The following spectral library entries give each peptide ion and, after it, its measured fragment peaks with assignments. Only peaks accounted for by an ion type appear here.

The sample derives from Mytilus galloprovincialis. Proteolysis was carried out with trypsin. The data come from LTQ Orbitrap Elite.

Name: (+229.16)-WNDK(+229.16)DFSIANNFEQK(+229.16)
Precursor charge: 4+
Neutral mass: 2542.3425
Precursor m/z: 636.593
# Ion m/z|int|annotation
101.071|0.03|Q immonium
120.081|1.00|F immonium
186.087|0.04|internal-AN
229.094|0.03|internal-NN
230.170|0.64|whole tag
244.157|0.04|y2-NH3++
376.276|0.56|y1
416.250|0.07|b1
486.326|0.04|y2-H2O
487.307|0.30|y2-NH3
504.334|0.70|y2
530.291|0.06|b2
615.366|0.19|y3-H2O
633.379|0.54|y3
645.320|0.21|b3
780.447|0.06|y4
1002.579|0.09|b4
1323.708|0.44|a7
1333.700|0.42|b7-H2O
1351.705|0.96|b7
1436.792|0.32|a8
1446.768|0.06|b8-H2O
1464.792|0.31|b8
1535.824|0.25|b9
1649.869|0.26|b10
1763.915|0.10|b11
ID confidence: almost certain

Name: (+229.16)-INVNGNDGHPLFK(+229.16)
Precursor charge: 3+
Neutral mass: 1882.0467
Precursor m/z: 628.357
# Ion m/z|int|annotation
110.071|1.00|H immonium
120.081|0.12|F immonium
230.171|0.97|whole tag
315.259|0.14|a1
343.254|0.17|b1
376.276|0.50|y1
457.299|0.37|b2
523.345|0.47|y2
528.370|0.14|a3
556.366|0.19|b3
636.431|0.34|y3
670.408|0.13|b4
727.426|0.08|b5
733.483|0.59|y4
813.482|0.05|a6
841.468|0.04|b6
956.504|0.38|b7
1013.526|0.18|b8
ID confidence: almost certain

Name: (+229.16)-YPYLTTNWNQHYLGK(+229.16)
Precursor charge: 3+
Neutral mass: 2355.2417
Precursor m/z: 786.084
# Ion m/z|int|annotation
110.070|0.48|H immonium
136.075|0.08|Y immonium
159.090|0.47|W immonium
216.097|0.04|internal-TN
230.168|1.00|whole tag
233.127|0.18|internal-PY-CO
261.121|0.19|internal-PY
273.132|0.15|internal-NW-CO
301.128|0.11|internal-NW
365.236|0.24|a1
376.273|0.16|y1
393.231|0.42|b1
433.293|0.42|y2
490.283|0.03|b2
546.377|0.60|y3
625.352|0.09|a3
653.344|0.42|b3
709.439|0.56|y4
738.435|0.13|a4
766.429|0.32|b4
846.496|0.17|y5
849.463|0.06|b5-H2O
867.473|0.15|b5
950.510|0.06|b6-H2O
957.527|0.03|y6-NH3
968.522|0.09|b6
974.550|0.04|y6
1054.564|0.06|a7
1082.565|0.25|b7
1088.593|0.03|y7
ID confidence: almost certain

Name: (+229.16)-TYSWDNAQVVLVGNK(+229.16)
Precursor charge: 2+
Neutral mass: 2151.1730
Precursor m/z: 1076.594
# Ion m/z|int|annotation
159.092|0.06|W immonium
230.170|1.00|whole tag
299.172|0.04|internal-AQV
303.223|0.14|a1
327.205|0.04|internal-QVV
331.218|0.32|b1
376.275|0.12|y1
398.241|0.03|internal-AQVV
429.175|0.04|internal-DNAQ
466.287|0.14|a2
490.320|0.06|y2
494.282|0.24|b2
547.341|0.36|y3
553.319|0.08|a3
581.314|0.25|b3
646.408|0.25|y4
739.398|0.07|a4
759.495|0.16|y5
767.394|0.07|b4
858.557|0.17|y6
882.420|0.61|b5
996.461|0.30|b6
1039.505|0.06|a7
1067.499|0.28|b7
1167.555|0.10|a8
1178.527|0.05|b8-NH3
1195.556|0.43|b8
1277.590|0.06|b9-NH3
1294.623|0.17|b9
1393.684|0.07|b10
ID confidence: almost certain

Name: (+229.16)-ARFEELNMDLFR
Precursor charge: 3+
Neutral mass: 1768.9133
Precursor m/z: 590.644
# Ion m/z|int|annotation
102.054|0.26|E immonium
104.052|0.12|M immonium
112.086|0.11|R-NH3 immonium
120.080|1.00|F immonium
158.092|0.20|y1-NH3
175.118|0.78|y1
228.134|0.06|internal-LN
229.157|0.09|b2++
230.170|0.22|whole tag
233.164|0.10|internal-LF-CO
246.090|0.15|internal-NM
247.074|0.09|internal-MD
261.159|0.05|internal-LF
301.206|0.10|b1
305.160|0.34|y2-NH3
322.186|0.14|y2
361.116|0.15|internal-NMD
367.212|0.09|b4++
435.270|0.83|y3
440.281|0.40|b2-NH3
474.201|0.05|internal-LNMD
550.298|0.31|y4
587.349|0.39|b3-NH3
681.336|0.20|y5
716.391|0.44|b4-NH3
778.349|0.13|y6-NH3
795.380|0.39|y6
845.434|0.35|b5-NH3
862.460|0.35|b5
908.465|0.23|y7
947.544|0.08|a6
958.512|0.07|b6-NH3
975.536|0.21|b6
1037.508|0.19|y8
1061.589|0.12|a7
1089.588|0.65|b7
1166.540|0.09|y9
1313.617|0.09|y10
1335.655|0.97|b9
ID confidence: almost certain

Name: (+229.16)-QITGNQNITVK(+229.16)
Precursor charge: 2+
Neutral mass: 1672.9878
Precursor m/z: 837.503
# Ion m/z|int|annotation
230.170|1.00|whole tag
300.130|0.03|internal-GNQ
330.234|0.39|a1
358.229|0.90|b1
376.276|0.44|y1
443.318|0.14|a2
471.313|0.26|b2
475.344|0.15|y2
572.361|0.21|b3
576.392|0.28|y3
629.384|0.11|b4
689.476|0.12|y4
715.429|0.04|a5
743.426|0.16|b5
803.521|0.08|y5
843.483|0.06|a6
871.488|0.14|b6
931.570|0.04|y6
968.502|0.08|b7-NH3
985.526|0.24|b7
1081.573|0.03|b8-NH3
1098.600|0.07|b8
1102.640|0.04|y8
1199.649|0.05|b9
1203.685|0.04|y9
ID confidence: almost certain